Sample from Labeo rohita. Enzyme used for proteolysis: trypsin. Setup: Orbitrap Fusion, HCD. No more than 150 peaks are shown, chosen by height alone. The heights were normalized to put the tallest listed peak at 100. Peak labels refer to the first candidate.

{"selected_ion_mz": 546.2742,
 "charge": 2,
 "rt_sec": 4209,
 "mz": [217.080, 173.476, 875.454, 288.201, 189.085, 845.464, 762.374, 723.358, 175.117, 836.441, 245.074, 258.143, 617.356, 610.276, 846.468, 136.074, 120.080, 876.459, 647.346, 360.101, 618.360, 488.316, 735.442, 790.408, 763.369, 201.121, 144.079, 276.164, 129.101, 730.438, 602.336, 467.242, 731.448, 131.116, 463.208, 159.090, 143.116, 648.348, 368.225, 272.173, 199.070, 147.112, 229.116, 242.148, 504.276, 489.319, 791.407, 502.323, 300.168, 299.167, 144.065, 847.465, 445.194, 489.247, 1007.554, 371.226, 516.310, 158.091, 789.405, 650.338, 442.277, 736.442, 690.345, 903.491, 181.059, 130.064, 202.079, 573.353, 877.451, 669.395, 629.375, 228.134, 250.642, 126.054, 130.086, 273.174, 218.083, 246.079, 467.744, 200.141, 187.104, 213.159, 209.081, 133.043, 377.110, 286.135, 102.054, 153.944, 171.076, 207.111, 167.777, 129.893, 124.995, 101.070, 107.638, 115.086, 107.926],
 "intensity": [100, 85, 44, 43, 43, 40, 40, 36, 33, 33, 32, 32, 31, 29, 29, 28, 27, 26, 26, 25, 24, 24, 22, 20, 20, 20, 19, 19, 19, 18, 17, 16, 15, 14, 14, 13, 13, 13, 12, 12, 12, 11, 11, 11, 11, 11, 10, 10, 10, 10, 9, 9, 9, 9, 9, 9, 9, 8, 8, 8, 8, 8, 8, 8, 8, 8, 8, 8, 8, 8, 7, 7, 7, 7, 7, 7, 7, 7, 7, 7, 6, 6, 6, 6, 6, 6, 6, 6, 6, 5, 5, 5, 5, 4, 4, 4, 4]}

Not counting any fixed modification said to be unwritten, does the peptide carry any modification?
None to report.

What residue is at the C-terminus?
R, that is, arginine.

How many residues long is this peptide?
Residue count: 9.

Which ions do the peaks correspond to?
217.080 = b2, 875.454 = y7, 288.201 = y2, 189.085 = a2, 762.374 = y6, 175.117 = y1, 876.459 = y7 iso1, 647.346 = y5, 648.348 = y5 iso1, 199.070 = b2-H2O, 516.310 = y4, 158.091 = y1-NH3, 218.083 = b2 iso1, 102.054 = E immonium

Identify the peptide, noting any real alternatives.
SEIDMLDIR [very high, 99%]